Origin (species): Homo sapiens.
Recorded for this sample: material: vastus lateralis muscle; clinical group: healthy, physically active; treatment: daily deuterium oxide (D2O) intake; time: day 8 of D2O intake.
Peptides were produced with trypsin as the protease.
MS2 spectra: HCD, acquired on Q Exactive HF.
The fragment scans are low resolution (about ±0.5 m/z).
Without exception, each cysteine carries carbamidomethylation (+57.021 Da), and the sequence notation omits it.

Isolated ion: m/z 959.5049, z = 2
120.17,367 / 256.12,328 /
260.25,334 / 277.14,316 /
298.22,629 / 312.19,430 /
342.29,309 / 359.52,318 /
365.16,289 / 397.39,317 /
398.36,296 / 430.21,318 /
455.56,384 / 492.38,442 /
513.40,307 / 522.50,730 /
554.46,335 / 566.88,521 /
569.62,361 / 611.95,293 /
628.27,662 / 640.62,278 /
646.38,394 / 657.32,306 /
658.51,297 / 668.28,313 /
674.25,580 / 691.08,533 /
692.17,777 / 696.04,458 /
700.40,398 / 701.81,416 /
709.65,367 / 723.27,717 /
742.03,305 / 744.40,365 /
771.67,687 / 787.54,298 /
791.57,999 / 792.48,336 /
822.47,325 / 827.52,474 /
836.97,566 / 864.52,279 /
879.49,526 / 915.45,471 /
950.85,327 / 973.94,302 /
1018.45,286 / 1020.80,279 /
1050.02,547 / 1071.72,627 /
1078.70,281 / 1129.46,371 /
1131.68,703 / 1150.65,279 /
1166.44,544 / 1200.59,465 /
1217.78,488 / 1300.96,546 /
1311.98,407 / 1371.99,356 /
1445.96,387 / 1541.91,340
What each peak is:
| m/z | ion |
|---|---|
| 120.17 | immonium F |
| 492.38 | y4 |
| 674.25 | b6 |
| 723.27 | y13++ |
| 771.67 | y14++ |
| 787.54 | b7 |
| 791.57 | y7 |
| 792.48 | y7 isotope |
| 950.85 | precursor-H2O++ |
| 1018.45 | y9 |
| 1131.68 | y10 |
| 1541.91 | y14 |
Sequence: [Carbamyl]-DAFPEAIIVKPSDIFGR (confidence 0.45) or something else (confidence 0.55)
Precursor neutral mass: 1916.995 Da